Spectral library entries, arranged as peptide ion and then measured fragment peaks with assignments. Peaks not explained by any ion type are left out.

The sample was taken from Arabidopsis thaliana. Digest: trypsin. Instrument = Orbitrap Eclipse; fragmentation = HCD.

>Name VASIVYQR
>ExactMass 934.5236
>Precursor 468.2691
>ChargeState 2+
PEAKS
765.430:100 y6
565.305:63 y4
466.239:48 y3
143.118:47 a2
836.461:45 y7
86.096:44 imm(L/I)
678.398:43 y5
171.113:38 b2
Match confidence: 99%